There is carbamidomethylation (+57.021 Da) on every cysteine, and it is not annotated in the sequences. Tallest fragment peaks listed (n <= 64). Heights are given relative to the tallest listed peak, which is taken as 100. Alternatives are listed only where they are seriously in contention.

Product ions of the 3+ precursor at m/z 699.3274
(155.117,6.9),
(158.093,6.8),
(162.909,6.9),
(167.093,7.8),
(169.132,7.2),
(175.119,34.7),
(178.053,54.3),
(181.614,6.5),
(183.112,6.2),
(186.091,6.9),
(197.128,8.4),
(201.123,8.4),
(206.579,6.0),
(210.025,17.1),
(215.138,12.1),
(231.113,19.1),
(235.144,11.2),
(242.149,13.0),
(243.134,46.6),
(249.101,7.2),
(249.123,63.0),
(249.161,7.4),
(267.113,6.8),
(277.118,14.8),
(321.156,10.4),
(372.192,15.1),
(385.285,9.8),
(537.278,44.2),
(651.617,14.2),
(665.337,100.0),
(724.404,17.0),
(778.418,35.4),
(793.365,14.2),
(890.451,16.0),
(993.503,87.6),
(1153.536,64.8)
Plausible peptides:
- EFLEVMGHCNTIQAQYR (0.90)
Modifications: only the fixed ones | Molecular formula: C90H138N26O28S2 | Monoisotopic mass: 2094.9615 Da | Bond coverage: 7 of 16 | Observed mass: 2094.960 Da | Order taken from the database: E1-F2, L3-H8, N10-T11, A14-Y16
Labelled peaks:
(155.117,6.9) [n/a],
(158.093,6.8) [y1-NH3+],
(162.909,6.9) [n/a],
(167.093,7.8) [n/a],
(169.132,7.2) [n/a],
(175.119,34.7) [y1+],
(178.053,54.3) [n/a],
(181.614,6.5) [n/a],
(183.112,6.2) [n/a],
(186.091,6.9) [n/a],
(197.128,8.4) [internal-TI-H2O],
(201.123,8.4) [n/a],
(206.579,6.0) [n/a],
(210.025,17.1) [n/a],
(215.138,12.1) [internal-TI],
(231.113,19.1) [n/a],
(235.144,11.2) [n/a],
(242.149,13.0) [internal-IQ],
(243.134,46.6) [internal-LE],
(249.101,7.2) [n/a],
(249.123,63.0) [a2+],
(249.161,7.4) [n/a],
(267.113,6.8) [n/a],
(277.118,14.8) [b2+],
(321.156,10.4) [y2-NH3+],
(372.192,15.1) [b3-H2O+],
(385.285,9.8) [n/a],
(537.278,44.2) [y4+],
(651.617,14.2) [n/a],
(665.337,100.0) [y5+],
(724.404,17.0) [n/a],
(778.418,35.4) [y6+],
(793.365,14.2) [n/a],
(890.451,16.0) [n/a],
(993.503,87.6) [y8+],
(1153.536,64.8) [y9+]

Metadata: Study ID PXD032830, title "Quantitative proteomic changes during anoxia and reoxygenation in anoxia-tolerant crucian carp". Tissue lysis, acetone precipitation, reduction and alkylation, trypsin digestion, ZipTip C18 cleanup; nano-LC on a 50 cm PepMap C18 column with a Q Exactive, data-dependent top-10 HCD, label-free quantification. Recorded for this sample: organism: Carassius carassius. Digest: trypsin. Spectrometer: Q Exactive.